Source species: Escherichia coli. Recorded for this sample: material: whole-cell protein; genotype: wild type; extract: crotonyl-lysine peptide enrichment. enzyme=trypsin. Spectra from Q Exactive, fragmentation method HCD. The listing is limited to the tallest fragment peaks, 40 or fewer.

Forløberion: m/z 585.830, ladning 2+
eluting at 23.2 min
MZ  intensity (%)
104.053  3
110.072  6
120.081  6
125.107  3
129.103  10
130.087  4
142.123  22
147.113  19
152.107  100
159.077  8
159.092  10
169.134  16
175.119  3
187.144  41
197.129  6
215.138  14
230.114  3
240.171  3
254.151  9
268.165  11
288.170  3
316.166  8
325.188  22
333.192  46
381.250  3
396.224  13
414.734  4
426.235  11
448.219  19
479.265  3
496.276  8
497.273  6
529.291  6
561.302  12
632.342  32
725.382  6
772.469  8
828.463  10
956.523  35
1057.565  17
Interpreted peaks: 147.113 -> y1; 333.192 -> y2; 448.219 -> y3; 561.302 -> y4; 632.342 -> y5; 828.463 -> y6; 414.734 -> y6 2+; 956.523 -> y8; 1057.565 -> y9; 529.291 -> y9 2+; 215.138 -> b2; 129.103 -> y1-H2O; 130.087 -> y1-NH3; 316.166 -> y2-NH3; 197.129 -> b2-H2O; 254.151 -> b3-H2O; 325.188 -> b4-H2O; 187.144 -> a2; 159.077 -> internal-TG; 230.114 -> internal-TGA; 240.171 -> internal-AK(cr)-CO; 268.165 -> internal-AK(cr); 381.250 -> internal-K(cr)AI; 396.224 -> internal-GAK(cr)A; 426.235 -> internal-TGAK(cr); 496.276 -> internal-K(cr)AID; 159.092 -> immonium W
Possible sequences: {"ITGAK(cr)AIDWK": "99%"}
Modifications: crotonylation on K5 | Elemental formula: C55H87N13O15 | Backbone bonds with an ion: 8 of 9